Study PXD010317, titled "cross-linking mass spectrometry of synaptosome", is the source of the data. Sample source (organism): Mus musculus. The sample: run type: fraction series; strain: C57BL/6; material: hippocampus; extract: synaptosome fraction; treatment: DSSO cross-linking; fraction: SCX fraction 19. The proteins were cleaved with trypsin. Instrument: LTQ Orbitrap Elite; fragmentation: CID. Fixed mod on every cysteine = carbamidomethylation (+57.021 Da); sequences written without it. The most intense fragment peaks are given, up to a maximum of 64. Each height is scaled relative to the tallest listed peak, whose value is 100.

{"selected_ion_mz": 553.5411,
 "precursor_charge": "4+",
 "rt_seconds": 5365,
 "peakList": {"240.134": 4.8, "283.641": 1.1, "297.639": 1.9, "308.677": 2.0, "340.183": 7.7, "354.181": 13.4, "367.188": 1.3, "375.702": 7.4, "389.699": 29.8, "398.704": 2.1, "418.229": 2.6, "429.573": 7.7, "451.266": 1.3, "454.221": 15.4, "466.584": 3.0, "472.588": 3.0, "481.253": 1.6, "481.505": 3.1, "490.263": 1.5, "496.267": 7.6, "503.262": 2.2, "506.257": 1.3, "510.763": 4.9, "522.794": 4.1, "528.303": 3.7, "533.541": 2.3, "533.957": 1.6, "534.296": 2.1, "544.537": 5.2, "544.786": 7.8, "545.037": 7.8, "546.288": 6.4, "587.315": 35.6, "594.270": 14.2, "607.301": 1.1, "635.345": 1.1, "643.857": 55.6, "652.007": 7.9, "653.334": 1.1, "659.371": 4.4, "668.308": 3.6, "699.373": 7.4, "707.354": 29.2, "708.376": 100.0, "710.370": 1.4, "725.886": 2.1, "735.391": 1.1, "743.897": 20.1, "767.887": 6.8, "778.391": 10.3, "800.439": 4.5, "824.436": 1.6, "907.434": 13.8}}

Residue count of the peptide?
19 residues long.

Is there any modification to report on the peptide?
None to report.

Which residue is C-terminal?
Lysine, written K.

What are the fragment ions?
m/z 240.134: b2-H2O
m/z 297.639: b5-H2O²⁺
m/z 354.181: b6-H2O²⁺
m/z 389.699: b7-H2O²⁺
m/z 398.704: b7²⁺
m/z 418.229: y4
m/z 429.573: y11³⁺
m/z 454.221: b8-H2O²⁺
m/z 472.588: y12³⁺
m/z 496.267: y13³⁺
m/z 510.763: b9-H2O²⁺
m/z 522.794: y9²⁺
m/z 533.957: y14³⁺
m/z 534.296: y14³⁺ iso1
m/z 546.288: y5
m/z 587.315: y10²⁺
m/z 594.270: b5-H2O
m/z 635.345: y11-NH3²⁺
m/z 643.857: y11²⁺
m/z 652.007: y17³⁺
m/z 653.334: b11-H2O²⁺
m/z 659.371: y6
m/z 668.308: internal PPCLAE
m/z 699.373: y12-H2O²⁺
m/z 707.354: b6-H2O
m/z 708.376: y12²⁺
m/z 743.897: y13²⁺
m/z 767.887: b13-H2O²⁺
m/z 778.391: b7-H2O
m/z 800.439: y14²⁺
m/z 824.436: b14-H2O²⁺
m/z 907.434: b8-H2O

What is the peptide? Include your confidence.
EKPPCLAELERTQIQEAAK [99%]

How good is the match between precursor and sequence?
Theoretical m/z 553.5414; mass error -0.6 ppm.

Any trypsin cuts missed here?
1, after R11.

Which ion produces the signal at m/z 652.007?
The identity of the m/z 652.007 peak is y17³⁺: the last 17 residues (PPCLAELERTQIQEAAK), charge 3+.

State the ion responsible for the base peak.
Ion y12²⁺ is the peak at m/z 708.376: the last 12 residues (ELERTQIQEAAK), charge 2+.